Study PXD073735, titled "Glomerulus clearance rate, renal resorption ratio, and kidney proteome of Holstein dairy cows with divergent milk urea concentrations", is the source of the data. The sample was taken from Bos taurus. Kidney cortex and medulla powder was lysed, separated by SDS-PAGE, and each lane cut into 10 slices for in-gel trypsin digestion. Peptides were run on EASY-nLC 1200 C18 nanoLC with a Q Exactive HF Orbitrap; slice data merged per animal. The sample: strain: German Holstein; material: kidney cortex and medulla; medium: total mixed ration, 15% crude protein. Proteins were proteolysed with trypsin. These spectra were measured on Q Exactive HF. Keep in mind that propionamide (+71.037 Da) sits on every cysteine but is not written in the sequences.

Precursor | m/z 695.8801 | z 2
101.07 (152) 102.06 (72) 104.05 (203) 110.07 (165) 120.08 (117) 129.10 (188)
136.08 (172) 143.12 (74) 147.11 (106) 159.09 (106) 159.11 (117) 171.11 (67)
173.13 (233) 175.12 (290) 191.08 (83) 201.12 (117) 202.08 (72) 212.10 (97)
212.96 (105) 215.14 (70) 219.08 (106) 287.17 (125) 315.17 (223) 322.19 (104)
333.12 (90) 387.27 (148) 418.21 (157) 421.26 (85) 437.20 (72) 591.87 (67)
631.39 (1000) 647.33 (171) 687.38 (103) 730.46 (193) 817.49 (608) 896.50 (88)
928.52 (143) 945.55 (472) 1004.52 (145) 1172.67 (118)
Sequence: MSGGLQSVPIVFR 0.99
Mods: none
Molecular formula: C62H103N17O17S
Monoisotopic mass: 1389.7439 Da
Share of listed intensity explained: 62%
Cleavages seen: 9 of 12
Source protein: Pyruvate dehydrogenase E1 component subunit beta, mitochondrial (PDHB, P11966)
Organism: Bos taurus
Termini: one end was not made by the enzyme
Stretches of unproven order: M1-S2, P9-I10
Fragment ions:
101.07 (152)[imm Q] 102.06 (72)[n/a] 104.05 (203)[imm M] 110.07 (165)[n/a] 120.08 (117)[imm F] 129.10 (188)[n/a]
136.08 (172)[n/a] 143.12 (74)[int GL-CO] 147.11 (106)[n/a] 159.09 (106)[n/a] 159.11 (117)[n/a] 171.11 (67)[int GL]
173.13 (233)[n/a] 175.12 (290)[y1] 191.08 (83)[a2] 201.12 (117)[n/a] 202.08 (72)[int SGG] 212.10 (97)[n/a]
212.96 (105)[n/a] 215.14 (70)[n/a] 219.08 (106)[b2] 287.17 (125)[n/a] 315.17 (223)[int QSV] 322.19 (104)[y2]
333.12 (90)[b4] 387.27 (148)[n/a] 418.21 (157)[n/a] 421.26 (85)[y3] 437.20 (72)[n/a] 591.87 (67)[n/a]
631.39 (1000)[y5] 647.33 (171)[n/a] 687.38 (103)[n/a] 730.46 (193)[y6] 817.49 (608)[y7] 896.50 (88)[n/a]
928.52 (143)[y8-NH3] 945.55 (472)[y8] 1004.52 (145)[n/a] 1172.67 (118)[y11]